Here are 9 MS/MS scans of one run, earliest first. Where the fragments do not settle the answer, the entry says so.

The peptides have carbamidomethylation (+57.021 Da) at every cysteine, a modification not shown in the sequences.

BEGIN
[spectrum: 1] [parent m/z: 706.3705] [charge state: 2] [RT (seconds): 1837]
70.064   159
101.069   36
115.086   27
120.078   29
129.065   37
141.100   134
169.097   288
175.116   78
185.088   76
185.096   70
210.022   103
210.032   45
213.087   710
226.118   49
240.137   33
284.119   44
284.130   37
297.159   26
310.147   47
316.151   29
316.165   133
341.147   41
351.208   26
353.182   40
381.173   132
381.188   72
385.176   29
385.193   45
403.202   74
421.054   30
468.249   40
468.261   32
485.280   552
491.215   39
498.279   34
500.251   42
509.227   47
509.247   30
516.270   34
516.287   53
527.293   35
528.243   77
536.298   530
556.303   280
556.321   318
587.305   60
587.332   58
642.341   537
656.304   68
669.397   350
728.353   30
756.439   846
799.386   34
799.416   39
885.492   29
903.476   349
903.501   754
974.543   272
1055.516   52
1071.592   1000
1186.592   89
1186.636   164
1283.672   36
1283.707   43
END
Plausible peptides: {"GAPDPAFSLAPAAAR": "confident"}
PTMs: none
Precursor neutral mass: 1410.726 Da
Residues the ladder does not order: G1-A2, P11-A14
Annotated peaks:
175.116	y(1)
485.280	y(5)
556.321	y(6)
669.397	y(7)
756.439	y(8)
903.501	y(9)
974.543	y(10)
1071.592	y(11)
536.298	y(11)²⁺
1186.636	y(12)
1283.672	y(13)
642.341	y(13)²⁺
129.065	b(2)
226.118	b(3)
341.147	b(4)
509.227	b(6)
656.304	b(7)
468.261	y(5)-NH3
885.492	y(9)-H2O
527.293	y(11)-H2O²⁺
101.069	a(2)
169.097	internal AP
213.087	internal PD
316.165	internal PAF
381.173	internal APDP
528.243	internal PDPAF
70.064	Imm-P
120.078	Imm-F

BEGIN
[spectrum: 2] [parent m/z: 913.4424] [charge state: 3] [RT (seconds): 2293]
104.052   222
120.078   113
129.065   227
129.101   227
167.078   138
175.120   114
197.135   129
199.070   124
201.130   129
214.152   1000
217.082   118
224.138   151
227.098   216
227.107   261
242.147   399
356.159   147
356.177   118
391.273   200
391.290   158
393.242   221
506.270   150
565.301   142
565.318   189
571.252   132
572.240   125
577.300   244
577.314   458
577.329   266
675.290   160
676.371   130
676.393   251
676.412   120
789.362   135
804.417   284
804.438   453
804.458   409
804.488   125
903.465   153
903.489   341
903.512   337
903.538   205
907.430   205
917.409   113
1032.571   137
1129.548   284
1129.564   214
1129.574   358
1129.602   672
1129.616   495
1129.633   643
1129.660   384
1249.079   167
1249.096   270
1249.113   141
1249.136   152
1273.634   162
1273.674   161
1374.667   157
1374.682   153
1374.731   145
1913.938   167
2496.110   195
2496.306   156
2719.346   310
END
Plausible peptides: {"QIMSEFAQKEGDTGSPEVQVAMLSR": "probable"}
PTMs: none
Precursor neutral mass: 2737.305 Da
Residues the ladder does not order: Q1-I2, M3-D12, G14-S15, M22-S24
Annotated peaks:
175.120	y(1)
506.270	y(4)
577.314	y(5)
676.371	y(6)
804.438	y(7)
903.512	y(8)
1032.571	y(9)
1129.602	y(10)
565.301	y(10)²⁺
1273.674	y(12)
1374.682	y(13)
1249.096	y(23)²⁺
242.147	b(2)
1913.938	y(18)-H2O
224.138	b(2)-H2O
356.159	b(3)-NH3
571.252	b(5)-H2O
572.240	b(5)-NH3
789.362	b(7)-H2O
917.409	b(8)-H2O
214.152	a(2)
907.430	precursor-H2O³⁺
199.070	internal SE-H2O
217.082	internal SE
104.052	Imm-M
120.078	Imm-F

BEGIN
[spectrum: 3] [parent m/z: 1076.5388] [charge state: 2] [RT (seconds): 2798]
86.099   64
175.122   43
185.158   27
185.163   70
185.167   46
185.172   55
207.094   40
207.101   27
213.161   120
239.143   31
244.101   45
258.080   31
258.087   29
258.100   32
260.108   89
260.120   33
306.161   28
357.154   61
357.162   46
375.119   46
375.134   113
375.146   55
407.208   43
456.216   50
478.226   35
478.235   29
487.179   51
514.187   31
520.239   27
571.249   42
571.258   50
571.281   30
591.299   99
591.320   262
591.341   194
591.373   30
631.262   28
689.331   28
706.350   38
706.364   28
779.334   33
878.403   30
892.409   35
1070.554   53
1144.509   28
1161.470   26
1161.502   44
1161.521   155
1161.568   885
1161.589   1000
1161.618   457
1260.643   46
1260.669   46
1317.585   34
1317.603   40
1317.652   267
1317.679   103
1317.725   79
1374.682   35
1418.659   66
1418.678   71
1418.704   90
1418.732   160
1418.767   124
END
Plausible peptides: {"VIMQDFTGVPCVVDLATMR": "confident"}
PTMs: only the fixed ones
Precursor neutral mass: 2151.063 Da
Residues the ladder does not order: V1-I2, M3-F6, P10-V13
Annotated peaks:
175.122	y(1)
306.161	y(2)
407.208	y(3)
478.235	y(4)
591.320	y(5)
706.350	y(6)
1161.568	y(10)
1260.643	y(11)
1317.652	y(12)
1418.704	y(13)
213.161	b(2)
892.409	b(8)
689.331	y(6)-NH3
1070.554	b(10)-H2O
185.163	a(2)
357.154	internal VPC
375.134	internal MQD
571.249	internal PCVVD
86.099	Imm-L/I

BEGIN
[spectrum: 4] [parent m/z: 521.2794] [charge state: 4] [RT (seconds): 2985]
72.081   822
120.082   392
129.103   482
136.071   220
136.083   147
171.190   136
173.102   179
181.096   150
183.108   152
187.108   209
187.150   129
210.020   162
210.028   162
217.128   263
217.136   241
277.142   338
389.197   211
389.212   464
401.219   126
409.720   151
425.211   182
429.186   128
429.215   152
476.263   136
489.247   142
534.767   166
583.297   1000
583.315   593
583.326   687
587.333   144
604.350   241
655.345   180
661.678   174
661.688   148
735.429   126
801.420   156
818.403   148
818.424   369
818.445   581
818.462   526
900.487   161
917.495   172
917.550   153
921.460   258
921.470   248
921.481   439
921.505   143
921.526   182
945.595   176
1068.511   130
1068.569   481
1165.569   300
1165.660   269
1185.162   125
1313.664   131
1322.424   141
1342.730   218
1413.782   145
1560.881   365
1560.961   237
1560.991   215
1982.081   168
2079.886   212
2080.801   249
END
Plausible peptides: {"VDVKYVNVPFGEAQNKFK": "probable"}
PTMs: none
Precursor neutral mass: 2081.088 Da
Residues the ladder does not order: D2-N7, G11-E12, A13-K18
Annotated peaks:
735.429	y(6)
921.481	y(8)
534.767	y(9)²⁺
1165.569	y(10)
583.297	y(10)²⁺
389.212	y(10)³⁺
661.678	y(17)³⁺
818.445	b(7)
409.720	b(7)²⁺
917.495	b(8)
129.103	y(1)-H2O
801.420	b(7)-NH3
900.487	b(8)-NH3
187.108	a(2)
72.081	Imm-V
120.082	Imm-F

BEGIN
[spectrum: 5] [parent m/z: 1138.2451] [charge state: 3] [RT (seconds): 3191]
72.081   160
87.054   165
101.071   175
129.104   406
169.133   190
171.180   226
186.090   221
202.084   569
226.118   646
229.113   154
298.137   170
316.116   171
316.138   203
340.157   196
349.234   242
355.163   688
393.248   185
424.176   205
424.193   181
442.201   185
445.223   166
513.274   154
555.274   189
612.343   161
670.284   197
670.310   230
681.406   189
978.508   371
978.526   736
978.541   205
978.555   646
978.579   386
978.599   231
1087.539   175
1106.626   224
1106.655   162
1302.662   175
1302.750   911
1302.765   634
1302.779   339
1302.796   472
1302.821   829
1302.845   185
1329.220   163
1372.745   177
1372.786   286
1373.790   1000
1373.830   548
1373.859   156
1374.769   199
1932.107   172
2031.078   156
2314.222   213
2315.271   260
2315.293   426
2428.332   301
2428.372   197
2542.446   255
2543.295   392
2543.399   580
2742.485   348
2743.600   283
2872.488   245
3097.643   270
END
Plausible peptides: {"SNNPQESIDLGQVVCEIGVAPVKPAEFVIFR": "probable"}
PTMs: only the fixed ones
Precursor neutral mass: 3411.713 Da
Residues the ladder does not order: S1-N2, P4-Q5, S7-I8, G11-V13, V14-V19, P21-V22, P24-E26, F27-R31
Annotated peaks:
681.406	y(5)
978.541	y(8)
1106.626	y(9)
1302.750	y(11)
1373.790	y(12)
2031.078	y(18)
2315.271	y(21)
2428.332	y(22)
2543.399	y(23)
2872.488	y(26)
3097.643	y(28)
202.084	b(2)
670.284	b(6)
298.137	internal PAE
355.163	internal PQE
555.274	internal PQESI
72.081	Imm-V
87.054	Imm-N
101.071	Imm-Q

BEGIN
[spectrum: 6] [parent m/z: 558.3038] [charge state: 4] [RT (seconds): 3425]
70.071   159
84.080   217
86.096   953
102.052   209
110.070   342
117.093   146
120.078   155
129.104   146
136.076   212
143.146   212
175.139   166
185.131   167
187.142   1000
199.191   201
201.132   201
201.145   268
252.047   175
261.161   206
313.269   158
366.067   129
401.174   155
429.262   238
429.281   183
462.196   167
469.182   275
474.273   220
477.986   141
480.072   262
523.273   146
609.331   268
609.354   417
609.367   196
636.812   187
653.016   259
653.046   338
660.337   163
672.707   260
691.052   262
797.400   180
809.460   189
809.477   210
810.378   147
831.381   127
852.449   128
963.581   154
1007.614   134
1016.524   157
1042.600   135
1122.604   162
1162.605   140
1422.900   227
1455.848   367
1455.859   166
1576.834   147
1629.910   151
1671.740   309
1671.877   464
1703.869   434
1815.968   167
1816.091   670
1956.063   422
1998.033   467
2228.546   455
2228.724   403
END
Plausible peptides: {"TLQALLDSEHDVVTVVTHPR": "possible"}
Precursor neutral mass: 2229.186 Da
Annotated peaks:
609.354	y(5)
809.460	y(7)
1007.614	y(9)
1703.869	y(15)
852.449	y(15)²⁺
672.707	y(18)³⁺
1998.033	y(18)-H2O
187.142	a(2)
86.096	Imm-L/I
110.070	Imm-H

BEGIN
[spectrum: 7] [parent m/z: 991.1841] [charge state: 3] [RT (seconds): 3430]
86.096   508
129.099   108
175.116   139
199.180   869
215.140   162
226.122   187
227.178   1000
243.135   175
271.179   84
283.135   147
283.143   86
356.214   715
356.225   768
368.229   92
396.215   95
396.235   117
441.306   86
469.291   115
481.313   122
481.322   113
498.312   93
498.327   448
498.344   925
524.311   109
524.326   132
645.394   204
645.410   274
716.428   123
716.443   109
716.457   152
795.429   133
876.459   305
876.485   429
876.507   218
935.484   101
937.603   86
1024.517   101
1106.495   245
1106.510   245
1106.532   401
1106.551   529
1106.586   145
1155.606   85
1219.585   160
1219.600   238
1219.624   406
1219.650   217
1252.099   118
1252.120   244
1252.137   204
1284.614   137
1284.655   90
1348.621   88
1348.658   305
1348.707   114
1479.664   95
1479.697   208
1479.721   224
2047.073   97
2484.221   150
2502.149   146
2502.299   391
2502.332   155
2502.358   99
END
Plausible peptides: {"LLEIPQGLKAAEGTAMELDDCAFPLLR": "probable"}
PTMs: only the fixed ones
Precursor neutral mass: 2970.530 Da
Residues the ladder does not order: P5-A15, P24-L26
Annotated peaks:
175.116	y(1)
498.344	y(4)
645.410	y(5)
716.443	y(6)
876.485	y(7)
1106.532	y(9)
1219.624	y(10)
1348.658	y(11)
1479.697	y(12)
1252.120	y(23)²⁺
227.178	b(2)
356.214	b(3)
271.179	y(2)-NH3
481.313	y(4)-NH3
199.180	a(2)
215.140	internal LE-CO
243.135	internal LE
283.143	internal PQG
86.096	Imm-L/I

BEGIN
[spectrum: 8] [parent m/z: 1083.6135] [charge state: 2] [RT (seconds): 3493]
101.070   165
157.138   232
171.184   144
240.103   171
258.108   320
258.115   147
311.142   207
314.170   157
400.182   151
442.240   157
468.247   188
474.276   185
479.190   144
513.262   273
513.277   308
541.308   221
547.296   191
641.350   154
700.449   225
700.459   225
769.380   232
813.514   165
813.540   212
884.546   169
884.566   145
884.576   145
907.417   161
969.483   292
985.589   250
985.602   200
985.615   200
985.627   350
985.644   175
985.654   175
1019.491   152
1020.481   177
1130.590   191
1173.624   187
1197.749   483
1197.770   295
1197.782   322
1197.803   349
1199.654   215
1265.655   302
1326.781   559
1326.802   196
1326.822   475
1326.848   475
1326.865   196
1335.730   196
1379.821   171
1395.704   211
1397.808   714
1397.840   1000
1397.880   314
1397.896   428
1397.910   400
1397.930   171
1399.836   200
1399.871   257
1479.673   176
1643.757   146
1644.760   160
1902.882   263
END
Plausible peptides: {"ALEQAQQAEIVTALLIEAVR": "confident"}
PTMs: none
Precursor neutral mass: 2165.212 Da
Residues the ladder does not order: A1-E3, Q4-A5, I10-V11, E17-R20
Annotated peaks:
474.276	y(4)
700.449	y(6)
813.514	y(7)
884.566	y(8)
985.602	y(9)
1197.749	y(11)
1326.802	y(12)
1397.840	y(13)
314.170	b(3)
513.262	b(5)
769.380	b(7)
969.483	b(9)
1379.821	y(13)-H2O
1265.655	b(12)-NH3
101.070	Imm-Q

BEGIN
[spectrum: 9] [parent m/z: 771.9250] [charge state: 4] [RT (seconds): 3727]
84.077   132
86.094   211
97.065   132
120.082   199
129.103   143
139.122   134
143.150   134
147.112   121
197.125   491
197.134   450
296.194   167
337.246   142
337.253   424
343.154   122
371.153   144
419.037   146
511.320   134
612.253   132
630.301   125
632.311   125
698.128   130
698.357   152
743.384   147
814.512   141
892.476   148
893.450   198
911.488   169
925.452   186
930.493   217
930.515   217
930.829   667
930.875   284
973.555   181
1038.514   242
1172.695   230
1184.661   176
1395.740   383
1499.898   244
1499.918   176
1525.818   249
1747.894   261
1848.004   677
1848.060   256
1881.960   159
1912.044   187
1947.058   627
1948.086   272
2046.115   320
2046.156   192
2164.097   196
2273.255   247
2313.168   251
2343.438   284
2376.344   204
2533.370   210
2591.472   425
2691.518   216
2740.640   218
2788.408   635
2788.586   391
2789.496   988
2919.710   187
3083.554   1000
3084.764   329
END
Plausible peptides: {"VPVPTGSATDLVVTLQREVTKDEVNAAFK": "possible"}
Precursor neutral mass: 3083.671 Da
Annotated peaks:
147.112	y(1)
893.450	y(8)
1948.086	y(17)
2789.496	y(26)
930.493	y(26)³⁺
197.125	b(2)
296.194	b(3)
925.452	b(10)
129.103	y(1)-H2O
2046.115	b(20)-H2O
86.094	Imm-L/I
120.082	Imm-F
930.829	y(26)³⁺ M+1

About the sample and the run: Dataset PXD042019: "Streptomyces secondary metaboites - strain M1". This sample is of Streptomyces globisporus origin. Conditions of this sample: strain: M1 (rhizosphere isolate); material: mycelium (intracellular proteins); time: 3 days; extract: tryptic/Lys-C peptides of TCA-precipitated protein. Enzymatic digestion was performed using trypsin. Instrument: TripleTOF 5600.